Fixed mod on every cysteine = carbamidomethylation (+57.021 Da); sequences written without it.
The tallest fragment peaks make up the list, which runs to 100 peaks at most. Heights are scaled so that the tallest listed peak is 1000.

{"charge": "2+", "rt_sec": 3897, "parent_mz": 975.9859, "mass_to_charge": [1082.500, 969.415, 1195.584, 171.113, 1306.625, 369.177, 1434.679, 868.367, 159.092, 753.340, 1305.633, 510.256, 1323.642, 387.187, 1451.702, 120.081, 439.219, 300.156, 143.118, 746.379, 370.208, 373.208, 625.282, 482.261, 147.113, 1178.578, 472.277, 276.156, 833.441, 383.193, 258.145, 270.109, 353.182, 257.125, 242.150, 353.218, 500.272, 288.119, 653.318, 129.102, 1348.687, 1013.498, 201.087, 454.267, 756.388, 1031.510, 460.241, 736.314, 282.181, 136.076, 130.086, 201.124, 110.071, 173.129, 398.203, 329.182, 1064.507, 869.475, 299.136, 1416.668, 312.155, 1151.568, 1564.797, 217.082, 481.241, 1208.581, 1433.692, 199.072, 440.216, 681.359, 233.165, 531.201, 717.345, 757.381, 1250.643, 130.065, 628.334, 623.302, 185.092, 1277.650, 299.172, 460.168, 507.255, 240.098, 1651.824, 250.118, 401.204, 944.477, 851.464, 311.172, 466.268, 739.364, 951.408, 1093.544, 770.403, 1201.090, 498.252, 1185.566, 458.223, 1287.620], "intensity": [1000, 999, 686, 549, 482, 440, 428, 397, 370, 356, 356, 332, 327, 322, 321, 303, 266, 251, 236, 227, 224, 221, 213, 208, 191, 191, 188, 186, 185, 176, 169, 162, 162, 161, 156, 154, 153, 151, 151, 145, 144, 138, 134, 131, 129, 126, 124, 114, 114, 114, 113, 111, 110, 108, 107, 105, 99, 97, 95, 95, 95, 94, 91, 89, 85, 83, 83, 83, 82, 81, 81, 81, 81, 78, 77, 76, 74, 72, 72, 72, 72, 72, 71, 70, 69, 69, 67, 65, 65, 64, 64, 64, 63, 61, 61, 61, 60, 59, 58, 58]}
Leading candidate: VAESIQQLLTDQDAYEK, 0.99
Mods: none
Molecular formula: C84H135N21O32
Error: -0.5 ppm
Intensity explained: 70%
Cleavages seen: 15 of 16
Protein match: UDP-N-acetylglucosamine 2-epimerase (non-hydrolyzing) (GQ588_14350, A0A857DL98)
Species: Dehalobacter restrictus
Measured neutral mass: 1949.957 Da
Order not shown by the fragments: V1-A2
Assignments:
- y1-H2O, 129.102
- y1-NH3, 130.086
- immonium Y, 136.076
- a2, 143.118
- y1, 147.113
- b2, 171.113
- internal-SI-CO, 173.129
- internal-ES-H2O, 199.072
- internal-AE, 201.087
- internal-SI, 201.124
- internal-ES, 217.082
- internal-IQ, 242.150
- internal-QQ, 257.125
- y2-H2O, 258.145
- internal-AES-H2O, 270.109
- y2, 276.156
- internal-AES, 288.119
- b3, 300.156
- internal-SIQ-H2O, 311.172
- internal-SIQ, 329.182
- b4-H2O, 369.177
- internal-IQQ, 370.208
- b4, 387.187
- internal-AESI, 401.204
- y3, 439.219
- internal-ESIQ, 458.223
- internal-TDQD, 460.168
- a5, 472.277
- b5-H2O, 482.261
- b5, 500.272
- y4, 510.256
- y5, 625.282
- b6, 628.334
- y11-H2O++, 653.318
- y12-H2O++, 717.345
- y6-NH3, 736.314
- b7-NH3, 739.364
- y6, 753.340
- b7, 756.388
- b8-H2O, 851.464
- y7, 868.367
- b8, 869.475
- y8-H2O, 951.408
- y8, 969.415
- y9, 1082.500
- y10, 1195.584
- y11-H2O, 1305.633
- y11-NH3, 1306.625
- y11, 1323.642
- y12-H2O, 1433.692
- y12-NH3, 1434.679
- y12, 1451.702
- y13, 1564.797
- y14, 1651.824

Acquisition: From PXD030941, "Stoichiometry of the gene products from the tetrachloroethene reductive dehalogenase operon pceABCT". The origin of the sample is Dehalobacter restrictus. The peptides result from digestion with trypsin. Mass spectrometer Orbitrap Exploris 480, fragmentation HCD.